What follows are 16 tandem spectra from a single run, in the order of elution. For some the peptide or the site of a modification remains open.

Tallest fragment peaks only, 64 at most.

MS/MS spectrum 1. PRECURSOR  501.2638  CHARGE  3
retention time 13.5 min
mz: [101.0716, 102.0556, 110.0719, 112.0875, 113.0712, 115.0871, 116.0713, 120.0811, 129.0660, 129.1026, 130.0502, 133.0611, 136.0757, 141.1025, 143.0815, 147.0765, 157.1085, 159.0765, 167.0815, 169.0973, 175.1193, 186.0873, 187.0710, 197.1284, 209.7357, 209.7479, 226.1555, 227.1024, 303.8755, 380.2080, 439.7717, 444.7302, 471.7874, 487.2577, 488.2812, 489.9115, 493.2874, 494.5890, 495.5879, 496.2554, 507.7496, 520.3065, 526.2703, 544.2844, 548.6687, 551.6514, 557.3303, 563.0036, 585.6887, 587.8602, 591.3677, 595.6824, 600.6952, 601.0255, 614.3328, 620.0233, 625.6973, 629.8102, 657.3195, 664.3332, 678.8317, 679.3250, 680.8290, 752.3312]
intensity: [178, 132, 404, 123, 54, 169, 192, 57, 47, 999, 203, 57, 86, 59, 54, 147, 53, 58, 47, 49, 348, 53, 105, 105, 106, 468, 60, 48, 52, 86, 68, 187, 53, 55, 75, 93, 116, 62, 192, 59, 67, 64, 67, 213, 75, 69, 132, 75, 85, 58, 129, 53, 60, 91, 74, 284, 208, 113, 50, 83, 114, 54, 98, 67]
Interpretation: KAEREERDLAER
Confidence: 80%
Fragment assignments: 102.0556 is imm E, 112.0875 is imm R-NH3, 157.1085 is y(1)-H2O, 175.1193 is y(1), 380.2080 is y(6)++, 444.7302 is y(7)++, 488.2812 is y(4), 495.5879 is precursor-NH3+++, 507.7496 is b(8)++, 614.3328 is b(5), 664.3332 is b(11)++, 678.8317 is y(11)-NH3++

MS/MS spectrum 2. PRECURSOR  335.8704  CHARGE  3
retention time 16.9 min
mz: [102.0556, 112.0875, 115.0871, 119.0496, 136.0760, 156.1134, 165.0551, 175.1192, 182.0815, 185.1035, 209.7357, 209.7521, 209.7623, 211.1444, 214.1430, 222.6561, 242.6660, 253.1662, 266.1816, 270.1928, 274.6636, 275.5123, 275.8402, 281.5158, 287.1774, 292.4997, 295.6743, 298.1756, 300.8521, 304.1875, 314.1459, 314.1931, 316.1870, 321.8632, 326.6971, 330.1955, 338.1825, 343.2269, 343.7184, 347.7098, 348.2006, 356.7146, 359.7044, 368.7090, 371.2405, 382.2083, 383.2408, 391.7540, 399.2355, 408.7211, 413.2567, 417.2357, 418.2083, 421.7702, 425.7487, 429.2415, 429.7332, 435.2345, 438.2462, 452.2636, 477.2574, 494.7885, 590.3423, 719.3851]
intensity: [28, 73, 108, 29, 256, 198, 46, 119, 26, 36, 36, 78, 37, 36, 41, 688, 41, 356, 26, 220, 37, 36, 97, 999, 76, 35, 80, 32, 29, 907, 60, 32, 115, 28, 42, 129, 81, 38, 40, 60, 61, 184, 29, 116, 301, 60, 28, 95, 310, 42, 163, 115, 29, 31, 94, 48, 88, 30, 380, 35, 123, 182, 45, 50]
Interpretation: LRERLYR
Confidence: 50%
Other candidates: KAARYAGIR (10%)
Another sequence also explains some of the peaks.
Fragment assignments, assuming the first: 102.0556 is imm E, 112.0875 is imm R-NH3, 136.0760 is imm Y, 175.1192 is y(1), 253.1662 is b(2)-NH3, 270.1928 is b(2), 295.6743 is y(4)-NH3++, 298.1756 is y(6)+++, 304.1875 is y(4)++, 330.1955 is precursor-NH3+++, 338.1825 is y(2), 359.7044 is y(5)-H2O++, 368.7090 is y(5)++, 371.2405 is a(3), 382.2083 is b(3)-NH3, 399.2355 is b(3), 438.2462 is y(6)-NH3++, 590.3423 is y(4)-NH3, 719.3851 is y(5)-NH3

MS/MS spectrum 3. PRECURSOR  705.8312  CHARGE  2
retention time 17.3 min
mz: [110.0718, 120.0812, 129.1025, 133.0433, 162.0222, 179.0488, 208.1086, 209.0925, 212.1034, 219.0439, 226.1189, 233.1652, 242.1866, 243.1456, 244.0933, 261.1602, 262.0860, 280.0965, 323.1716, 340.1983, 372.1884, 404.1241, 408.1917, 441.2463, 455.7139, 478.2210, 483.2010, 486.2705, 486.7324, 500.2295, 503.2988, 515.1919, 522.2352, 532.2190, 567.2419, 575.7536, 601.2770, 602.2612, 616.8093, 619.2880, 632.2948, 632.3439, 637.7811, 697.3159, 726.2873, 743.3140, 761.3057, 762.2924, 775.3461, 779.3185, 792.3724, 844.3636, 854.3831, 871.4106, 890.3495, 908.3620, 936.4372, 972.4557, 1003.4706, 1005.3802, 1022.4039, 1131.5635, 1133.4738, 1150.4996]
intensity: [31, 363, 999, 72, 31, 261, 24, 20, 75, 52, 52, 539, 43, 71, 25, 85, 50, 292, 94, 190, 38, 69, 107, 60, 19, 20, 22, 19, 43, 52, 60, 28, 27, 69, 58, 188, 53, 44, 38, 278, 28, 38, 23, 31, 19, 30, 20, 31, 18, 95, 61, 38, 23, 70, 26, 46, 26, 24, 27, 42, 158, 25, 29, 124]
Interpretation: unidentified

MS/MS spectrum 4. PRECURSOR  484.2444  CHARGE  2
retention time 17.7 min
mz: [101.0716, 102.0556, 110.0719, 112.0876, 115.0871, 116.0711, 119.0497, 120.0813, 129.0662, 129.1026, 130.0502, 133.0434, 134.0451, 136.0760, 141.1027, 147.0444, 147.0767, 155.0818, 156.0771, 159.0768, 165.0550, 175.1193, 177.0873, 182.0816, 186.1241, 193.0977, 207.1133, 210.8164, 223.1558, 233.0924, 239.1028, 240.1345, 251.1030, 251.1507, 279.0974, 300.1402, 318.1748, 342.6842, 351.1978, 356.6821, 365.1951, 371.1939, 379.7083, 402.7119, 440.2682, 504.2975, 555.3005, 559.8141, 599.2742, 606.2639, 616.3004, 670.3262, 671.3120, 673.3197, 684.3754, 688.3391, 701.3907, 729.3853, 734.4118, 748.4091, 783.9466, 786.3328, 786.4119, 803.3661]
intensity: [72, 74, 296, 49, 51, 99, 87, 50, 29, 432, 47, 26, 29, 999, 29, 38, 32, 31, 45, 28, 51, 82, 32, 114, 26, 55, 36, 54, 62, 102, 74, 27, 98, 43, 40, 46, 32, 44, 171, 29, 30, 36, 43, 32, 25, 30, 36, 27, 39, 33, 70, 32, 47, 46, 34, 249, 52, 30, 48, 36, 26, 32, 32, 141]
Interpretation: KRC[+57.0215]GNLGY
Confidence: 50%
Fragment assignments: 112.0876 is imm R-NH3, 133.0434 is imm C(cam), 136.0760 is imm Y, 182.0816 is y(1), 239.1028 is y(2), 300.1402 is b(5)-NH3++, 356.6821 is b(6)-NH3++, 365.1951 is b(6)++, 599.2742 is b(5)-NH3, 616.3004 is b(5), 701.3907 is a(6), 729.3853 is b(6), 786.4119 is b(7)

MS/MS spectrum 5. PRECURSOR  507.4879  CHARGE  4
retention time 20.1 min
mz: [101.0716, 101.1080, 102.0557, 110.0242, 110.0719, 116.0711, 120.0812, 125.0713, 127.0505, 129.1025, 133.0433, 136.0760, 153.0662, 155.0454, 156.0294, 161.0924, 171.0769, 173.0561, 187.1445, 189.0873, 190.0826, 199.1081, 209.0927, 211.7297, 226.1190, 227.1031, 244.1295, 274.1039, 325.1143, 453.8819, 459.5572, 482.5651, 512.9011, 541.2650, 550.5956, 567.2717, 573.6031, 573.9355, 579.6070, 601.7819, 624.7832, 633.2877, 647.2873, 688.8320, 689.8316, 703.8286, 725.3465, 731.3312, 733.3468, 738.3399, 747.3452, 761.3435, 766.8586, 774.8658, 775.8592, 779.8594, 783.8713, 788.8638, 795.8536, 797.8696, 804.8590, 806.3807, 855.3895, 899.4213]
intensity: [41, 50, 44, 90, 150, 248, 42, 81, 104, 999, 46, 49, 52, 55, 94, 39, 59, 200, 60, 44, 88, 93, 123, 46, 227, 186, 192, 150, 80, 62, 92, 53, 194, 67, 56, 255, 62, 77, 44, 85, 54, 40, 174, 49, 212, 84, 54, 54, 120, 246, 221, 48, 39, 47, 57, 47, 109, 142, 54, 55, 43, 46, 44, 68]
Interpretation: none found

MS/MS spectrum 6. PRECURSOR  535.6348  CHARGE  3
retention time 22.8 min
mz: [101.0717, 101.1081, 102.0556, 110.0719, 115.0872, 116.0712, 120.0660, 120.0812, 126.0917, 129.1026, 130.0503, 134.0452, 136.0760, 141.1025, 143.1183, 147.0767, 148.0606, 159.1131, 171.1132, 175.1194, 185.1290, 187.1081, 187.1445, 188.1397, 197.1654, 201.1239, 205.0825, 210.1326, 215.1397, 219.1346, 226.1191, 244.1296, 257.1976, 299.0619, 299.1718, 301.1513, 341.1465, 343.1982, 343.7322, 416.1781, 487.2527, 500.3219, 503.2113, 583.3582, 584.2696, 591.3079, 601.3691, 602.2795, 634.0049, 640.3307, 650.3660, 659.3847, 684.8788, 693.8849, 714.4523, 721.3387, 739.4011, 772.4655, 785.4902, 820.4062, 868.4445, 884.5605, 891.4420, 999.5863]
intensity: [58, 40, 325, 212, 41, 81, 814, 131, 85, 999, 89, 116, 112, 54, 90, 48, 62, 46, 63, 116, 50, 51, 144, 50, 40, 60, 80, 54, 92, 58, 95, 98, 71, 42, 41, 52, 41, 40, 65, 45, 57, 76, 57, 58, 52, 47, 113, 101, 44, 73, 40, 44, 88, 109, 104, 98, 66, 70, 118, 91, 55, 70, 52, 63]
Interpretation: unidentified

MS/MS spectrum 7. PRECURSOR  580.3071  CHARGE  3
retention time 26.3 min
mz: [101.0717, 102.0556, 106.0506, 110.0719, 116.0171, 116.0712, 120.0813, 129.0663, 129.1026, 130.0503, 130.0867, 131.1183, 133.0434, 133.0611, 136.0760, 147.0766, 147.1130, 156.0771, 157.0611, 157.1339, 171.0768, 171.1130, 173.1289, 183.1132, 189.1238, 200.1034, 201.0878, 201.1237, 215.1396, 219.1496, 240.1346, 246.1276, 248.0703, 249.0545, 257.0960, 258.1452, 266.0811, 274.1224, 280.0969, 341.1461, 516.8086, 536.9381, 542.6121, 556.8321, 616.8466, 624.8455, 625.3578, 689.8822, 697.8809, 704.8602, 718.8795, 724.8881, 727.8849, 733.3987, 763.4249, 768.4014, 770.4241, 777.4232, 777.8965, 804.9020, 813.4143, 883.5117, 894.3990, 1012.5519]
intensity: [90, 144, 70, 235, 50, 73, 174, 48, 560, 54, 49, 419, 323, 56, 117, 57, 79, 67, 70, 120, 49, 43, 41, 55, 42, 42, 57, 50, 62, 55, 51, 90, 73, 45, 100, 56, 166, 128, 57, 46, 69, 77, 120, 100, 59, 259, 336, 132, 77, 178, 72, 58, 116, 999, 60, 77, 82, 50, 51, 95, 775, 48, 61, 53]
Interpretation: unidentified

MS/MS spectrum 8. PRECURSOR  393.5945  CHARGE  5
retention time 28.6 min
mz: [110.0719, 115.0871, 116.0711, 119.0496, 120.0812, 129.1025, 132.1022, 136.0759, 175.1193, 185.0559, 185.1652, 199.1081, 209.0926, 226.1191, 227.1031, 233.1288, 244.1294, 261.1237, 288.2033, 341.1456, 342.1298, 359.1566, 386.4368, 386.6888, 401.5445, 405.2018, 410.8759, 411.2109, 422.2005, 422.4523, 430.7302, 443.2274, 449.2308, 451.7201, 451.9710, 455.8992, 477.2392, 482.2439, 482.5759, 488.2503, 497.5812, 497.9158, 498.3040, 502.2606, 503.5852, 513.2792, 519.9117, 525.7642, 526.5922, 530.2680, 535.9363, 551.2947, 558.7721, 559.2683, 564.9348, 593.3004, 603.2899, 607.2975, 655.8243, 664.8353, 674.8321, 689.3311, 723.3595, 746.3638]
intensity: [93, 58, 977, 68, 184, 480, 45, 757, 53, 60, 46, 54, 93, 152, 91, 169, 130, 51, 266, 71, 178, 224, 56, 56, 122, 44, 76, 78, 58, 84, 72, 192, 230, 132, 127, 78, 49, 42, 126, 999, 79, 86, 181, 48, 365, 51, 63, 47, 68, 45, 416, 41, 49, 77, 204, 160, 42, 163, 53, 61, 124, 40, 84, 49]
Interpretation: none found

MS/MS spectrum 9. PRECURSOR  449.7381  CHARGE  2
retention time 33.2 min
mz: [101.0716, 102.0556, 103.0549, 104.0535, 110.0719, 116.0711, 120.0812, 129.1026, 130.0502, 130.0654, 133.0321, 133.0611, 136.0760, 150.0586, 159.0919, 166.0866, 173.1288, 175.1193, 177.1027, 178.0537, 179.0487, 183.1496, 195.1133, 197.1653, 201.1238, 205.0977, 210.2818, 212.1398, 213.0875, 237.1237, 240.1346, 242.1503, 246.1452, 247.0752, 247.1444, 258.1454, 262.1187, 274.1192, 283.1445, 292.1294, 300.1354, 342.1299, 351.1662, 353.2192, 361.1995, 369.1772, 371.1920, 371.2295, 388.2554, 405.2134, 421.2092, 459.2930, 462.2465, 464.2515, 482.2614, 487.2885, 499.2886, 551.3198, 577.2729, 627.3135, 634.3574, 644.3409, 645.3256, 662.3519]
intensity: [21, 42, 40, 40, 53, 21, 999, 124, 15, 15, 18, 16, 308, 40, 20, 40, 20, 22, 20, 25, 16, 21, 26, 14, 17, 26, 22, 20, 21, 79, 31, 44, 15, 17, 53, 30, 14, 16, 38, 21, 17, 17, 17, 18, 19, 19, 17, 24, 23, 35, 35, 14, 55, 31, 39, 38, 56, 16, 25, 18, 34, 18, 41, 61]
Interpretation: KELQYFA
Confidence: 80%
Fragment assignments: 101.0716 is imm Q, 102.0556 is imm E, 120.0812 is imm F, 136.0760 is imm Y, 237.1237 is y(2), 240.1346 is b(2)-H2O, 242.1503 is LQ internal, 258.1454 is b(2), 292.1294 is QY internal, 353.2192 is b(3)-H2O, 371.1920 is ELQ internal, 371.2295 is b(3), 405.2134 is b(6)++, 482.2614 is b(4)-NH3, 499.2886 is b(4), 634.3574 is a(5), 644.3409 is b(5)-H2O, 645.3256 is b(5)-NH3, 662.3519 is b(5)

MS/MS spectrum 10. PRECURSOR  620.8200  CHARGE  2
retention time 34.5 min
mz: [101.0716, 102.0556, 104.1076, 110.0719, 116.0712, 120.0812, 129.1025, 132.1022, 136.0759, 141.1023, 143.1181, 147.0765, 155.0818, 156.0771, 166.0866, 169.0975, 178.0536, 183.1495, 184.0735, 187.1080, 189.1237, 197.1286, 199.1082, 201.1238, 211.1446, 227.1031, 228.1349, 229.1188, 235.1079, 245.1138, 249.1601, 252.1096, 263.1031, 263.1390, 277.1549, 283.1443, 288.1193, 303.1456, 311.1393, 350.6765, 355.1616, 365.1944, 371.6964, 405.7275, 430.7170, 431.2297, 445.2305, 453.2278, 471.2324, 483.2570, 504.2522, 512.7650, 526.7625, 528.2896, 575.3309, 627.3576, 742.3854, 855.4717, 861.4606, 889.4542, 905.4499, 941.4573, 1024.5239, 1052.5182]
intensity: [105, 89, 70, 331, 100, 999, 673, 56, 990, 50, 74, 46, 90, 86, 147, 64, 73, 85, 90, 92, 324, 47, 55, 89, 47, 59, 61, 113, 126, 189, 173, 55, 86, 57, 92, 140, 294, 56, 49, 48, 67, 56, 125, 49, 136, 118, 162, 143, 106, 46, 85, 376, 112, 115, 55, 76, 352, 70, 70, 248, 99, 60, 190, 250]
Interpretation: KRQDVDFYLG
Confidence: 85%
Fragment assignments: 101.0716 is imm Q, 120.0812 is imm F, 136.0759 is imm Y, 189.1237 is y(2), 371.6964 is b(6)++, 445.2305 is b(7)++, 526.7625 is b(8)++, 528.2896 is b(4), 627.3576 is b(5), 742.3854 is b(6), 861.4606 is a(7), 889.4542 is b(7), 1024.5239 is a(8), 1052.5182 is b(8)

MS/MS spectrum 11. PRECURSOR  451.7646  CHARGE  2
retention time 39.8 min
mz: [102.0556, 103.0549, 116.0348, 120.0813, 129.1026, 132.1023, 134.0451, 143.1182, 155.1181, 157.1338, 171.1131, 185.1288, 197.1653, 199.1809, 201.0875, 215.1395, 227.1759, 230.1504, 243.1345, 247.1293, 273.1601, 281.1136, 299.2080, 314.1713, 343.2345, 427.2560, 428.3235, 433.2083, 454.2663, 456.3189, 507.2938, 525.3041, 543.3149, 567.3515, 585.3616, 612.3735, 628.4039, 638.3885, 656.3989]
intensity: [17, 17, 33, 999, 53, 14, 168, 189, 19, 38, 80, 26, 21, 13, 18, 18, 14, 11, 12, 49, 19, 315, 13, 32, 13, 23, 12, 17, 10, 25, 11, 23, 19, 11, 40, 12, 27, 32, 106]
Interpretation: KETALLID
Confidence: 75%
Fragment assignments: 102.0556 is imm E, 116.0348 is y(1)-H2O, 134.0451 is y(1), 230.1504 is a(2), 247.1293 is y(2), 525.3041 is b(5)-H2O, 543.3149 is b(5), 628.4039 is a(6), 638.3885 is b(6)-H2O, 656.3989 is b(6)

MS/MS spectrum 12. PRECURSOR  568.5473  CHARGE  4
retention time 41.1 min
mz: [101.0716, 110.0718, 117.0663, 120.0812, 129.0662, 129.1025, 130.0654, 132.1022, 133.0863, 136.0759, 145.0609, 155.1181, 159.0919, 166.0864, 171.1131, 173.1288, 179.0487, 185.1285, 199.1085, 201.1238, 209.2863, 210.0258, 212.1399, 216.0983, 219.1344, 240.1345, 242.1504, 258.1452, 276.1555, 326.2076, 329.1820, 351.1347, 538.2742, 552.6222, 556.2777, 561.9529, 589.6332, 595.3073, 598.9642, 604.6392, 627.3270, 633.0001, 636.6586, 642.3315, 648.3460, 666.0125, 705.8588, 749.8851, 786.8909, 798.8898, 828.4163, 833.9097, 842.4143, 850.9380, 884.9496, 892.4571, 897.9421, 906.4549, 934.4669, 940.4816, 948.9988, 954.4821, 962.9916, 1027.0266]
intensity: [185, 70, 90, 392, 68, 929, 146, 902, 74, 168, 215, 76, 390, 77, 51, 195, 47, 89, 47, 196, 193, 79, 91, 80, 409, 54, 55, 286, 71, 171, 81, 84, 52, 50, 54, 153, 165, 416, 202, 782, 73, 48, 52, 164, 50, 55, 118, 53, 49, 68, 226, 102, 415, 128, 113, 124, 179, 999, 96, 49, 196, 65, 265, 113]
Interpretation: KSADDRIAQLERDNAQLAGSL
Confidence: 90%
Fragment assignments: 101.0716 is imm Q, 117.0663 is GS-CO internal, 129.0662 is AG internal, 132.1022 is y(1), 145.0609 is GS internal, 185.1285 is IA internal, 199.1085 is b(2)-NH3, 201.1238 is y(2)-H2O, 216.0983 is AGS internal, 219.1344 is y(2), 242.1504 is QL internal, 258.1452 is y(3)-H2O, 276.1555 is y(3), 329.1820 is y(4)-H2O, 538.2742 is b(14)+++, 561.9529 is b(15)+++, 604.6392 is b(16)+++, 642.3315 is b(17)+++, 666.0125 is b(18)+++, 749.8851 is b(13)++, 833.9097 is b(15)-NH3++, 897.9421 is b(16)-NH3++, 906.4549 is b(16)++, 954.4821 is b(17)-NH3++, 962.9916 is b(17)++, 1027.0266 is b(19)++

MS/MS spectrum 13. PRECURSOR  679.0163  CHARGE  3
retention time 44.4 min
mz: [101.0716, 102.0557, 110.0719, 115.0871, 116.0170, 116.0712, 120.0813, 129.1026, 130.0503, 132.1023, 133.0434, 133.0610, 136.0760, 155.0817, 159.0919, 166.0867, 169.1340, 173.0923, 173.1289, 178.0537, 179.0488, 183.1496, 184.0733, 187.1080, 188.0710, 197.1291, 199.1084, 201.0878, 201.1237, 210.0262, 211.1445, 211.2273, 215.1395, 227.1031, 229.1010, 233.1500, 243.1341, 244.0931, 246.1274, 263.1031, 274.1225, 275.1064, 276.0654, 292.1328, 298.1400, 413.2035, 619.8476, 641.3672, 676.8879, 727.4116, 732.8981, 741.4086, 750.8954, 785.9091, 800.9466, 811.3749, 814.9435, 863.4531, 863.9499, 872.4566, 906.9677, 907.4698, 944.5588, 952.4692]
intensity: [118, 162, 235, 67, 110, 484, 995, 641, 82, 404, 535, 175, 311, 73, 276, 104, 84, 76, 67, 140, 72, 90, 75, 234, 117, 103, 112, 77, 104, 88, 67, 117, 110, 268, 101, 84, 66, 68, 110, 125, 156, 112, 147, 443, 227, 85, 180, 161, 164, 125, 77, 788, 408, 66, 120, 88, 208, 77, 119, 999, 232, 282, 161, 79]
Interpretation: KDSRLSPRLVEAEFDC[+57.0215]L
Confidence: 90%
Fragment assignments: 102.0557 is imm E, 120.0813 is imm F, 132.1023 is y(1), 133.0434 is imm C(cam), 166.0867 is b(3)++, 227.1031 is b(2)-NH3, 274.1225 is y(2)-H2O, 292.1328 is y(2), 641.3672 is b(11)++, 676.8879 is b(12)++, 732.8981 is b(13)-NH3++, 741.4086 is b(13)++, 814.9435 is b(14)++, 863.4531 is b(15)-H2O++, 863.9499 is b(15)-NH3++, 872.4566 is b(15)++, 952.4692 is b(16)++

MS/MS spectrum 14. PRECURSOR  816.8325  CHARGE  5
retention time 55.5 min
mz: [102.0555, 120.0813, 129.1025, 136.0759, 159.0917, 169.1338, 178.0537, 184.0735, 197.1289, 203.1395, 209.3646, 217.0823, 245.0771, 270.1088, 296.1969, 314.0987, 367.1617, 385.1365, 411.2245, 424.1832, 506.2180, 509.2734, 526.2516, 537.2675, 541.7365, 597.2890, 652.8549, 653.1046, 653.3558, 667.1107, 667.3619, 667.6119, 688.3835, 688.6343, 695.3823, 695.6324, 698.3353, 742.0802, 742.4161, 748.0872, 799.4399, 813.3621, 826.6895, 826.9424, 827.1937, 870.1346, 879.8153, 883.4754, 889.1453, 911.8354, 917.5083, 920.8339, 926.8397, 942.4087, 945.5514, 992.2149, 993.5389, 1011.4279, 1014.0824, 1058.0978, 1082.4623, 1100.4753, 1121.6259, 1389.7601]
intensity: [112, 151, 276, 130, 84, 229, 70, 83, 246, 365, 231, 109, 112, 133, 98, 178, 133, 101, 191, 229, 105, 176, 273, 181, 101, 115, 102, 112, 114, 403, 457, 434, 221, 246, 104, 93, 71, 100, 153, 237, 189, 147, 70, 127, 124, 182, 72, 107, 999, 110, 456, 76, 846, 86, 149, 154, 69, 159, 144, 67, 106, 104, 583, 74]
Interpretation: KLQPQDRLTELANRLLHSQPGPDGIPVVDDATDESAIA
Confidence: 60%
Fragment assignments: 102.0555 is imm E, 203.1395 is y(2), 270.1088 is GPD internal, 296.1969 is PVV internal, 367.1617 is PGPD internal, 411.2245 is PVVD internal, 424.1832 is PGPDG internal, 526.2516 is PVVDD internal, 537.2675 is PGPDGI internal, 597.2890 is PVVDDA internal, 688.3835 is b(12)-H2O++, 748.0872 is b(19)+++, 799.4399 is b(21)+++, 870.1346 is b(23)+++, 889.1453 is b(24)+++, 926.8397 is b(25)+++, 945.5514 is b(16)++, 992.2149 is b(27)+++, 1014.0824 is b(17)++, 1121.6259 is b(19)++, 1389.7601 is b(25)++

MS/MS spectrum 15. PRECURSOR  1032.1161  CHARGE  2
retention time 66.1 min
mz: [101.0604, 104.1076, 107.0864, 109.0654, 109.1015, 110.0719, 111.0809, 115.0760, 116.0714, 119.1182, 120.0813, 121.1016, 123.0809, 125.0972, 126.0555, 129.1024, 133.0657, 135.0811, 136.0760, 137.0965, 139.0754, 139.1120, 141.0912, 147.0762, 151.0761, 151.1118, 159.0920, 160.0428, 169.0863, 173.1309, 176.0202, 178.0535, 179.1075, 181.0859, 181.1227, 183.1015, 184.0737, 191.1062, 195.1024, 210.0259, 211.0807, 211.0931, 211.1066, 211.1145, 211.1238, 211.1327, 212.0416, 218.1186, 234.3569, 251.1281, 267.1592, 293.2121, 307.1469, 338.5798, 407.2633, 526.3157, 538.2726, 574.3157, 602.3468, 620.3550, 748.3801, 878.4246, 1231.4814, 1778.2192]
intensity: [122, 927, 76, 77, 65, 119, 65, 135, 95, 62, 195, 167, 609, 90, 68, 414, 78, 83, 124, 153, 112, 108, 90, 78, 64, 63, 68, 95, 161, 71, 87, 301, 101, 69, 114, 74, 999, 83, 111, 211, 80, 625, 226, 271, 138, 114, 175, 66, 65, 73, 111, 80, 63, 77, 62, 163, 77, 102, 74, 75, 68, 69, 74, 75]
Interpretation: not identified

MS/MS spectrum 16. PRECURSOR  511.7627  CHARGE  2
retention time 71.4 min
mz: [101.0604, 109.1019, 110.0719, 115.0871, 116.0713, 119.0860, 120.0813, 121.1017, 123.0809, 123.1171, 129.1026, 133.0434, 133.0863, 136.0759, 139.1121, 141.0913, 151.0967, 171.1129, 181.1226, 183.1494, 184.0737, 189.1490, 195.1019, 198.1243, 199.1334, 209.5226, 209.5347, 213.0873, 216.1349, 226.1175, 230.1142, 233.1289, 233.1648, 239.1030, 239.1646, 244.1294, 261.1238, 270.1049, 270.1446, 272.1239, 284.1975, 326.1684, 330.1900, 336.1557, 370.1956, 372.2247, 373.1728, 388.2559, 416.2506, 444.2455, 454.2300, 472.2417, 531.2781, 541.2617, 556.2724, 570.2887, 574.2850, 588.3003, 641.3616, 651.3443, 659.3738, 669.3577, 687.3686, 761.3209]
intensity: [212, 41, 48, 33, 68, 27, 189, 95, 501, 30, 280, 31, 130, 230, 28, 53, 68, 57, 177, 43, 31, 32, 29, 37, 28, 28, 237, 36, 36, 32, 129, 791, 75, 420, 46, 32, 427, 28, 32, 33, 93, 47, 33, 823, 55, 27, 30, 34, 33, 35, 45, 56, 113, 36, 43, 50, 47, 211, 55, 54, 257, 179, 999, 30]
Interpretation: not identified

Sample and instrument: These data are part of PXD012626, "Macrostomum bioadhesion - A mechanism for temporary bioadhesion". The sample was sourced from Macrostomum lignano. Experimental condition: strain: DV1; material: tail tissue; extract: deglycosylated. Protease used: Lys-N. Instrument and fragmentation method: Q Exactive, HCD.